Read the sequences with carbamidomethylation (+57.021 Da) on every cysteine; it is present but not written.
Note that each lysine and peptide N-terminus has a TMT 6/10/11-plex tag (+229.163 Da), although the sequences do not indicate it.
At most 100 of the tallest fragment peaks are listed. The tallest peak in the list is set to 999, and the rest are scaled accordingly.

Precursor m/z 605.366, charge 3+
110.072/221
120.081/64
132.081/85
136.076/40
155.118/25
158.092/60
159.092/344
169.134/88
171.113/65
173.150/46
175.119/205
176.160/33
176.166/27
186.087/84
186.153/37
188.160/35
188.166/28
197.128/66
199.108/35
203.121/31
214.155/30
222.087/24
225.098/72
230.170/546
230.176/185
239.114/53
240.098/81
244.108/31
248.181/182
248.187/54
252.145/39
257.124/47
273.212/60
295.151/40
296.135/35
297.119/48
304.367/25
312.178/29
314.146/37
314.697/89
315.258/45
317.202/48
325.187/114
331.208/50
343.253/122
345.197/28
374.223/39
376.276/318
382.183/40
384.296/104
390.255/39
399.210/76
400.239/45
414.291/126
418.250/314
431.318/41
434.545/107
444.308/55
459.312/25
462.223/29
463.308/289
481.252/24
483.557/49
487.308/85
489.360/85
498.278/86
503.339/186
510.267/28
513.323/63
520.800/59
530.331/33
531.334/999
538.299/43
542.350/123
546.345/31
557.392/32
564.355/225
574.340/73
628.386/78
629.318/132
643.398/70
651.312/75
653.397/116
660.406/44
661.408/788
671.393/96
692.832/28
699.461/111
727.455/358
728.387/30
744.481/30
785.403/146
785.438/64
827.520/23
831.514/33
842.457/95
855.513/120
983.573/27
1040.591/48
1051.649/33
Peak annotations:
* 376.276 = y1+
* 463.308 = y2+
* 564.355 = y3+
* 661.408 = y4+
* 331.208 = y4++
* 831.514 = y6+
* 317.202 = b1+
* 418.250 = b2+
* 531.334 = b3+
* 628.386 = b4+
* 727.455 = b5+
* 855.513 = b6+
* 983.573 = b7+
* 1040.591 = b8+
* 546.345 = y3-H2O+
* 643.398 = y4-H2O+
* 400.239 = b2-H2O+
* 513.323 = b3-H2O+
* 390.255 = a2+
* 503.339 = a3+
* 699.461 = a5+
* 827.520 = a6+
* 158.092 = internal QG-CO
* 169.134 = internal PV-CO
* 171.113 = internal GL
* 186.087 = internal QG
* 197.128 = internal PV
* 199.108 = internal PT
* 257.124 = internal QQ
* 314.146 = internal QQG
* 325.187 = internal PVQ
* 510.267 = internal PVQQG
* 230.170 = cleaved tag
Likeliest peptide: STIPVQQGLPTSK (prob. 0.99)
Modifications: only the fixed ones
Chemical formula: C75[13C]8H142N18[15N]2O24
Calculated monoisotopic mass: 1813.0715 Da
Intensity explained: 54%
Bonds covered: 12 of 12
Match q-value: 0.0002
Protein match: Zinc finger FYVE domain-containing protein 16 (ZFYVE16, Q7Z3T8)
Location: 615-627
Species: Homo sapiens
Order not fixed by the main ion series: none
Likely interfering peptide: LAQENGWGVMVSHR, charge 3, m/z 604.99; its peaks: y1+ 175.119, y2+ 312.178, y3+ 399.210, b2+ 414.291, y4+ 498.278, b3+ 542.350, y5+ 629.318, b4+ 671.393, y6+ 728.387, b5+ 785.438, b6+ 842.457

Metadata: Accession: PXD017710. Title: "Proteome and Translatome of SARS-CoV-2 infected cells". Sample from Homo sapiens. Sample details: run type: fraction series; material: cells; fraction: 6. The protease used was trypsin. The fragmentation method was HCD, and the measurements were made on Q Exactive HF.